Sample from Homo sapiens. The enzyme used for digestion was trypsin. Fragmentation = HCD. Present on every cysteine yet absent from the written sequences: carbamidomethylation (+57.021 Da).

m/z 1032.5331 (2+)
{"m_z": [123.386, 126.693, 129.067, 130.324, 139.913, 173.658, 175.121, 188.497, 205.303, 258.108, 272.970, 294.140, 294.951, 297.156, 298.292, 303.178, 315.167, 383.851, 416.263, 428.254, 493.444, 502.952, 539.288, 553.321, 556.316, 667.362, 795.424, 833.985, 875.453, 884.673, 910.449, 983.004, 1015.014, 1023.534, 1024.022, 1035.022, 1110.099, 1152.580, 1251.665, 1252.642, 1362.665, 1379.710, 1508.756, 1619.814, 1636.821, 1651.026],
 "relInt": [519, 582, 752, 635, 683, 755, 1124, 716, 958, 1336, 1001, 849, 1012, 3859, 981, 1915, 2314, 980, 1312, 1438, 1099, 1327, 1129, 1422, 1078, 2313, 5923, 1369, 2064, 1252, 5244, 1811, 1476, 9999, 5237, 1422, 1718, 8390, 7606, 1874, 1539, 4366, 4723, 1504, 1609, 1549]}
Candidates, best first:
1) VSQLQEQVELDQNHLQR [99%]
PTMs: none
Matched intensity: 76%
Cleavages seen: 15 of 16
Protein match: Coiled-coil domain-containing protein 27 (CCDC27, Q2M243)
Protein positions: 533-549
Organism: Homo sapiens
Measured neutral mass: 2063.052 Da
Peak annotations: [(175.121, "y1"), (303.178, "y2"), (416.263, "y3"), (553.321, "y4"), (667.362, "y5"), (795.424, "y6"), (910.449, "y7"), (1023.534, "y8"), (1152.580, "y9"), (1251.665, "y10"), (1379.710, "y11"), (1508.756, "y12"), (1636.821, "y13"), (875.453, "y14^2+"), (983.004, "y16^2+"), (315.167, "b3"), (428.254, "b4"), (556.316, "b5"), (1362.665, "y11-NH3"), (297.156, "b3-H2O"), (539.288, "b5-NH3"), (1024.022, "precursor-NH3^2+"), (258.108, "int(QE)")]